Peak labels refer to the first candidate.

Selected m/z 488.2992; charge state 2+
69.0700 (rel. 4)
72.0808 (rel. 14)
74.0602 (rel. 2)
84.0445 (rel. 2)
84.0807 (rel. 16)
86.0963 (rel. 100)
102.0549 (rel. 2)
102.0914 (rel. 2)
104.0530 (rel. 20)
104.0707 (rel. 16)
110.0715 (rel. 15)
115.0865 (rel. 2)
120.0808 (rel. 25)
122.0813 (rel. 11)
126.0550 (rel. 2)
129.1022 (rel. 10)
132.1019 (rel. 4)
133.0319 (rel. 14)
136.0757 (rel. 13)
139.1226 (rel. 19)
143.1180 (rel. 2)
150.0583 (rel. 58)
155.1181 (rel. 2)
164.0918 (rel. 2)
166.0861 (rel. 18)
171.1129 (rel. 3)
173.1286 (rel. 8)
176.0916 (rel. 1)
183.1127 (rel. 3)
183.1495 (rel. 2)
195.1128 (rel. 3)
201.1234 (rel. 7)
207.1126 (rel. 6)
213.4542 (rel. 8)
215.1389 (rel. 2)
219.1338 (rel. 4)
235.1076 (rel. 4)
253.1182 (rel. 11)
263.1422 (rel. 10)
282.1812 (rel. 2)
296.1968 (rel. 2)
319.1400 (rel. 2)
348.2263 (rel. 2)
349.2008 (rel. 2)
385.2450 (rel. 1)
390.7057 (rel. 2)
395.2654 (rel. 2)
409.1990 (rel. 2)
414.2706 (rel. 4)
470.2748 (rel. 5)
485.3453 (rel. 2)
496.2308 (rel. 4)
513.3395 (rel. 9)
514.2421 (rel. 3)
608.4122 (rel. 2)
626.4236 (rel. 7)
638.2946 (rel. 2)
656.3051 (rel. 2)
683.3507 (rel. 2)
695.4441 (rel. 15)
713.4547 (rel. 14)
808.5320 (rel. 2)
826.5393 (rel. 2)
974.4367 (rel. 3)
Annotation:
* 150.06 = y1 +M
* 263.14 = y2 +I
* 414.27 = b4
* 513.34 = b5 +V
* 626.42 = b6 +L
* 713.45 = b7 +S
* 826.54 = b8 +I
* 183.11 = b2-NH3
* 608.41 = b6-H2O
* 695.44 = b7-H2O
* 348.23 = b7-H2O++
* 808.53 = b8-H2O
* 485.35 = a5
* 173.13 = int. LS-CO
* 201.12 = int. LS
* 215.14 = int. TI
* 385.25 = int. ATIV
* 72.08 = imm V
* 74.06 = imm T
* 84.08 = imm K-NH3
* 86.10 = imm L/I
* 104.05 = imm M
Match: KATIVLSIM - near certain
Modifications: none; Formula: C44H82N10O12S; Matched intensity: 55%; Source protein: Protein FAM8A1 (FAM8A1, Q9UBU6); Location: 264-272; Organism: Homo sapiens; Order not shown by the fragments: K1-I4

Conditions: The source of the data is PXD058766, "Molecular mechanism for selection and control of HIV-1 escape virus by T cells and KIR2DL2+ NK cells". The study's record names Homo sapiens and Human immunodeficiency virus 1. Recorded for this sample: strain: CD4.221-C*12:02; material: B lymphoblastoid cells; treatment: HIV-1 NL4-3 PolV472A infection; genotype: virus Pol V472A mutant; time: 3 days post infection; extract: HLA class I peptides (W6/32 immunoprecipitation); fraction: odd fraction pool. There was no protease digestion in this experiment. MS/MS acquired on Q Exactive HF.